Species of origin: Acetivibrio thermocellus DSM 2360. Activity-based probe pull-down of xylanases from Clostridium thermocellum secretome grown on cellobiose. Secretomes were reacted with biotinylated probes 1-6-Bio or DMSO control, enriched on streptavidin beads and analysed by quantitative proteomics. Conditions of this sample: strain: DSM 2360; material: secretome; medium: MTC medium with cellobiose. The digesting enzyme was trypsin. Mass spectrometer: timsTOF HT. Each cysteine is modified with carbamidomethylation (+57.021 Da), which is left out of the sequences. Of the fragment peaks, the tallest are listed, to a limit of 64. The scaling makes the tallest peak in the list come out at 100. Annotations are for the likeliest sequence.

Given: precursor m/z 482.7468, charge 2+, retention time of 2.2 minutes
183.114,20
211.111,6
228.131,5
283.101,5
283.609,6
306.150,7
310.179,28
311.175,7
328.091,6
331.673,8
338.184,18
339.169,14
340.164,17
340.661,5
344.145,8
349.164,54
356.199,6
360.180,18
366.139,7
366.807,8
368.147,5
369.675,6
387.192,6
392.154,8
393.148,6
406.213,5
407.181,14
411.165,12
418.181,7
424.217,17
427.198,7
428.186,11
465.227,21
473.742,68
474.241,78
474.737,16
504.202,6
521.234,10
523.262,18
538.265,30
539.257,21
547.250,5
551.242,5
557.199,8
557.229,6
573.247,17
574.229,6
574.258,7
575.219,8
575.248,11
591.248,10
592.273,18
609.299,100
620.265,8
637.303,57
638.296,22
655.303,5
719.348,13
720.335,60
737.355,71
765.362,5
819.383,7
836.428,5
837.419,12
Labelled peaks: {"y2 +YK": 310.18, "y3 +N": 424.22, "y4 +N": 538.27, "y5 +A": 609.30, "y6 +Q": 737.36, "y7 +V": 836.43, "b2 +QV": 228.13, "b3 +Q": 356.20, "b6 +ANN": 655.30, "y4-NH3": 521.23, "y5-NH3": 592.27, "y6-NH3": 720.34, "y7-NH3": 819.38, "b2-NH3": 211.11, "b3-H2O": 338.18, "b3-NH3": 339.17, "b5-H2O": 523.26, "b6-H2O": 637.30, "b6-NH3": 638.30, "prec-H2O^2": 473.74, "prec-NH3^2": 474.24, "internal NNY": 392.15, "internal QANN": 428.19}
Potential peptides:
  QVQANNYK - almost certain
Formula: C41H65N13O14
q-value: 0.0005
Protein match: Endo-1,4-beta-xylanase Z (xynZ, P10478)
Species: Acetivibrio thermocellus
Observed mass: 963.479 Da
Stretches of unproven order: Y7-K8